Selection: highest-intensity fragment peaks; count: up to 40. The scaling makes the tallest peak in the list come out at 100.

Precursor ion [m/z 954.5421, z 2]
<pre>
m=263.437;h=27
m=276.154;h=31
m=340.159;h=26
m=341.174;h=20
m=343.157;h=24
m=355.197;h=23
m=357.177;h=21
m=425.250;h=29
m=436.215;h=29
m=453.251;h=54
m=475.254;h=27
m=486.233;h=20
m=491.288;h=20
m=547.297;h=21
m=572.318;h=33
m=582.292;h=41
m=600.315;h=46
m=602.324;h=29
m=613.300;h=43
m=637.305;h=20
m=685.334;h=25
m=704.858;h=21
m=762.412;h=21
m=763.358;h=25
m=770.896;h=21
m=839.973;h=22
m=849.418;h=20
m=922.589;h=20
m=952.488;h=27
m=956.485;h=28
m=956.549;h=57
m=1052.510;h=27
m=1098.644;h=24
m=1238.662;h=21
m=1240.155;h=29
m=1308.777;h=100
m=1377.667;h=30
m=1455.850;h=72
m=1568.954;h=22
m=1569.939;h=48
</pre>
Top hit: NPQLFPLGLLLITDPEK - good, 90%
Modifications: none
Chemical formula: C90H146N20O25
Theoretical neutral mass: 1907.0768 Da
Precursor error: -3.7 ppm
Explained intensity: 45%
Observed mass: 1907.070 Da
Stretches of unproven order: N1-Q3, P6-L7, G8-P15, E16-K17
Interpreted peaks: 276.154 [y2], 1098.644 [y10], 1308.777 [y12], 1455.850 [y13], 1568.954 [y14], 340.159 [b3], 453.251 [b4], 600.315 [b5], 355.197 [y3-H2O], 685.334 [y6-NH3], 436.215 [b4-NH3], 582.292 [b5-H2O], 425.250 [a4], 572.318 [a5]

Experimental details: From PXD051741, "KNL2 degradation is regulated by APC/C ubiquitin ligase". Sample from Arabidopsis thaliana. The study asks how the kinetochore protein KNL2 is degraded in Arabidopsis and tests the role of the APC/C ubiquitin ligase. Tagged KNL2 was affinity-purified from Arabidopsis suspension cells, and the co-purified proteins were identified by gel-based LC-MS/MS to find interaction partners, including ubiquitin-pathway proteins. Conditions of this sample: extract: IgG bead affinity purification, in-gel tryptic digest. The digest was prepared with trypsin. MS/MS acquired on maXis.